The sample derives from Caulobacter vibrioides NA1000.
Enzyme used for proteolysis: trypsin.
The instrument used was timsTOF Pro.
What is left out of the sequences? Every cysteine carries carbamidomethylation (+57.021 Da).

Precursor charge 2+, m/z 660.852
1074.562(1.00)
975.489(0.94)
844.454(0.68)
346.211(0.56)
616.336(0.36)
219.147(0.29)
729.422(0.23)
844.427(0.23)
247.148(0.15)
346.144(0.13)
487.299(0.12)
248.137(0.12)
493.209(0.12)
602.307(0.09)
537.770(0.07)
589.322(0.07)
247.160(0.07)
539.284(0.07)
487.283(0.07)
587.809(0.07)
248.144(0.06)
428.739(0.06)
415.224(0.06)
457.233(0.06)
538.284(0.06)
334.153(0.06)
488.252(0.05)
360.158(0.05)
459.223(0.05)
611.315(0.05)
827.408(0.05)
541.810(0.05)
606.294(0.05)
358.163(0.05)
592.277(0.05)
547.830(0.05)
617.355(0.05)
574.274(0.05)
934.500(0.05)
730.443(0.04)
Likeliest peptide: VFVMDLEQALR - confident
Modifications: none
Monoisotopic mass: 1319.6908 Da
Matched intensity: 78%
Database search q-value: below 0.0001
Order not fixed by the main ion series: Q8-R11
Annotation: 1074.562 = y_9 | 975.489 = y_8 | 844.454 = y_7 | 346.211 = b_3 | 616.336 = y_5 | 219.147 = a_2 | 729.422 = y_6 | 247.148 = b_2 | 346.144 = internal VMD | 487.299 = y_4 | 493.209 = internal FVMD | 602.307 = y_10-H2O(2+) | 488.252 = y_8(2+) | 360.158 = internal MDL | 459.223 = internal VMDL | 611.315 = y_10(2+) | 358.163 = internal DLE | 592.277 = b_5 | 574.274 = b_5-H2O